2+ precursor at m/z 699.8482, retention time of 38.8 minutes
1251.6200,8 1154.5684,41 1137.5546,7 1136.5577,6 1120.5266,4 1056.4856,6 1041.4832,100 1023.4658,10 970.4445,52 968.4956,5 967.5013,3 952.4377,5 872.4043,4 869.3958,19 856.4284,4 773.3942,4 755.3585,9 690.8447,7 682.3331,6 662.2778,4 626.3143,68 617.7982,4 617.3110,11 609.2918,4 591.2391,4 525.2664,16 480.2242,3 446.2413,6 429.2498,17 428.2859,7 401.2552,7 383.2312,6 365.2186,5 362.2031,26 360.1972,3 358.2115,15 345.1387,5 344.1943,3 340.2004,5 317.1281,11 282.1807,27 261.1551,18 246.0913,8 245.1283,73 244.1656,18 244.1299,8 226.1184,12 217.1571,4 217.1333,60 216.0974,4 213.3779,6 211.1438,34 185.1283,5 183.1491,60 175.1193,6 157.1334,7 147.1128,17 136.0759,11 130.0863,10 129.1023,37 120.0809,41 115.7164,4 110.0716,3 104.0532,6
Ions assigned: F immonium at 120.0809; y1-18 at 129.1023; y1-17 at 130.0863; Y immonium at 136.0759; y1 at 147.1128; IA-28 internal at 157.1334; PI-28 internal at 183.1491; IA internal at 185.1283; PI internal at 211.1438; TN internal at 216.0974; a2 at 217.1333; y2-17 at 244.1299; b2 at 245.1283; y2 at 261.1551; PIA internal at 282.1807; b3-18 at 340.2004; y3-18 at 344.1943; TNE internal at 345.1387; b3 at 358.2115; y3 at 362.2031; PIAT internal at 383.2312; a4 at 401.2552; b4 at 429.2498; y4 at 525.2664; y5-17 at 609.2918; y11-18^2+ at 617.3110; y11-17^2+ at 617.7982; y5 at 626.3143; parent-18^2+ at 690.8447; y6 at 755.3585; y7 at 869.3958; y8-18 at 952.4377; y8 at 970.4445; y9-18 at 1023.4658; y9 at 1041.4832; b10-18 at 1120.5266; y10-18 at 1136.5577; y10-18 13C at 1137.5546; y10 at 1154.5684; y11 at 1251.6200
Rank 1: FPIATNETYTNK [0.50] / FPLATNETYTNK [0.50]
These differ only by I and L, which have the same mass.

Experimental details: Source organism: Maribacter sp. MAR_2009_72. Recorded for this sample: strain: MAR_2009_72 (DSM 29384); material: cells; medium: HaHa_100V with 0.3 g/L casamino acids; treatment: galactose; dose: 2 g/L; time: harvest at OD600 0.25. Proteins were proteolysed with trypsin. Measured on Q Exactive HF (HCD).